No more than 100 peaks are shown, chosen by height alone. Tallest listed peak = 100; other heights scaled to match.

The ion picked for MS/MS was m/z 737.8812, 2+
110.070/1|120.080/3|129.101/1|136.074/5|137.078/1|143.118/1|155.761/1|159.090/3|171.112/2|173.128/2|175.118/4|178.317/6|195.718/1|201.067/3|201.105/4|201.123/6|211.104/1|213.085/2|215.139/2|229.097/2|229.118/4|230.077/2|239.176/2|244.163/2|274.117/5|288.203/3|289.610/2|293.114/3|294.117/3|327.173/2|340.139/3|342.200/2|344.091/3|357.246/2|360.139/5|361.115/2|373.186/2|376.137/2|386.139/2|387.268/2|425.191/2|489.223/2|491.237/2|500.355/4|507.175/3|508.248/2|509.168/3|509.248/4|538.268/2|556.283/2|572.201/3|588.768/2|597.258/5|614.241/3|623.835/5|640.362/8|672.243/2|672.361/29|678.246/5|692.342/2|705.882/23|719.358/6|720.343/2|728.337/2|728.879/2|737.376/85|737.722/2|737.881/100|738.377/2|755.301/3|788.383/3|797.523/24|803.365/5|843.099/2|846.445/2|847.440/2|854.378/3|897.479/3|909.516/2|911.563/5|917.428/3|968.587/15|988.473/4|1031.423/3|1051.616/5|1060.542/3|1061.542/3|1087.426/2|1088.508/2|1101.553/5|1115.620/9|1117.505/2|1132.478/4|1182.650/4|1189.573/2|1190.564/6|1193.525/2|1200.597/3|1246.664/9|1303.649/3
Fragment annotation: 175.118 y1 +R, 288.203 y2 +L, 387.268 y3 +V, 500.355 y4 +L, 797.523 y7 +PTV, 911.563 y8 +N, 968.587 y9 +G, 1115.620 y10 +M[+15.9949], 1246.664 y11 +M, 623.835 y11++, 672.361 y12++ +P, 229.097 b2 +MP, 360.139 b3 +M, 507.175 b4 +M[+15.9949], 678.246 b6 +GN, 640.362 y12-CH4SO++, 614.241 b6-CH4SO, 201.105 a2, 705.882 precursor-CH4SO++, 728.879 precursor-H2O++, 737.881 precursor++, 376.137 int(PMM[+15.9949]), 738.377 precursor++ iso1
Match: MPMM[+15.9949]GNPTVLVLR, 0.98
Calculated monoisotopic mass: 1473.7506 Da
Error: -1.9 ppm
Bond coverage: 10 of 12
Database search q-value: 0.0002
Observed mass: 1473.748 Da
Residues whose order the peaks leave open: P7-V9

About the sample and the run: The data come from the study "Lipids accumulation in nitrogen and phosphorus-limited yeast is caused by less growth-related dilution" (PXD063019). Species listed for the study: Yarrowia lipolytica and Rhodotorula toruloides. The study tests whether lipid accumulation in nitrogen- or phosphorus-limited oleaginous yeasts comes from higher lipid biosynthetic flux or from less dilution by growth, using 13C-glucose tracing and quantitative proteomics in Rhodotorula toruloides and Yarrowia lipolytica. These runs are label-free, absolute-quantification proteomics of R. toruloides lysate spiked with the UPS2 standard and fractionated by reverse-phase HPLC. The sample: strain: IFO0880; material: cells; method: label-free data-dependent acquisition, Orbitrap Fusion Lumos. Proteins were digested with trypsin. Fragmented by HCD.